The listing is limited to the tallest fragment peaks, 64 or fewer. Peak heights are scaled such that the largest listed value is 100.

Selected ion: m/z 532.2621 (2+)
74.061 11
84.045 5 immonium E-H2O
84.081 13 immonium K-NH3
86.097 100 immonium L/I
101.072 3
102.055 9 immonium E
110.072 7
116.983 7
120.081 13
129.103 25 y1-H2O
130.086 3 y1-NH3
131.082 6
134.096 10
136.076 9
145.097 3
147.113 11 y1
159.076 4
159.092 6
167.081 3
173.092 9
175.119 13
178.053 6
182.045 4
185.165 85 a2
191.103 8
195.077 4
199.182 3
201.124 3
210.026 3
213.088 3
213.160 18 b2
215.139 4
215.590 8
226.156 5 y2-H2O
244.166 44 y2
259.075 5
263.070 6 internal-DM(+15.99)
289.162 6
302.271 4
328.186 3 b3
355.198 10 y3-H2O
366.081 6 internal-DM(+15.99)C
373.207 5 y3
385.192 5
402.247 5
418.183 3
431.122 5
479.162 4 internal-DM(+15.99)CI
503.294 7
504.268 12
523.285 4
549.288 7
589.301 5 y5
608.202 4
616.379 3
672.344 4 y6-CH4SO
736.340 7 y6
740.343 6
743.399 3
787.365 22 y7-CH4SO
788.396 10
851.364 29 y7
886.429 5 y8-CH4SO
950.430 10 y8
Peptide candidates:
* IVDM(+15.99)CIEPK, probability 0.99
Modified residues: oxidation on M4
Formula: C45H78N10O15S2
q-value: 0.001
Source protein: Manganese stabilising protein (PsbO, D8LG03)
Location: 117-125
Measured neutral mass: 1062.510 Da

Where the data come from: Sampled organism(s): Ectocarpus siliculosus. Sample details: strain: Ec32; material: histones from isolated nuclei; extract: acid-extracted histones, SDS-PAGE gel band, protease digest. Protein digestion was performed with trypsin. The measurements used Q Exactive HF-X as the mass spectrometer and HCD for fragmentation.